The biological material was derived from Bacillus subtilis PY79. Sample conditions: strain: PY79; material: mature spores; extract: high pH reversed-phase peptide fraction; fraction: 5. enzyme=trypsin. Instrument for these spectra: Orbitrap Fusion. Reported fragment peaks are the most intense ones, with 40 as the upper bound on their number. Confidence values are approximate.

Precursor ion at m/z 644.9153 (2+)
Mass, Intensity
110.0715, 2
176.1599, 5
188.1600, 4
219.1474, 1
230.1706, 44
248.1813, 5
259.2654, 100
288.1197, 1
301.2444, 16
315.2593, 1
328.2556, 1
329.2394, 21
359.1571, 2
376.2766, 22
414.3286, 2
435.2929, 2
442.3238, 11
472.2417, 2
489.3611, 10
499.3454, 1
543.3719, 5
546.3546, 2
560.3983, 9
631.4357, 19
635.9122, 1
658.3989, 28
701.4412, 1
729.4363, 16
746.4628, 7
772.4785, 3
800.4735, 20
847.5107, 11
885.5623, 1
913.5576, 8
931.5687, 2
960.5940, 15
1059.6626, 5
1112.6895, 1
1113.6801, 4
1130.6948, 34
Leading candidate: (+229.16)-VLTDAAIK(+229.16)
Probability correct: 0.99
Mods: a TMT 6/10/11-plex tag on the N-terminus and a TMT 6/10/11-plex tag on K8
Molecular formula: C53[13C]8H107N11[15N]2O16
Error: -0.6 ppm
Matched intensity: 61%
Cleavages seen: 7 of 7
Source protein: DNA-directed RNA polymerase subunit beta' (rpoC, P37871)
Location: 1145-1152
Assignments:
- intact tag, 230.1706
- int(TDA), 288.1197
- a1, 301.2444
- b1, 329.2394
- int(TDAA), 359.1571
- y1, 376.2766
- a2, 414.3286
- b2, 442.3238
- y2, 489.3611
- b3, 543.3719
- y3, 560.3983
- y4, 631.4357
- prec-H2O²⁺, 635.9122
- b4, 658.3989
- a5, 701.4412
- b5, 729.4363
- y5, 746.4628
- a6, 772.4785
- b6, 800.4735
- y6, 847.5107
- a7, 885.5623
- b7, 913.5576
- y7, 960.5940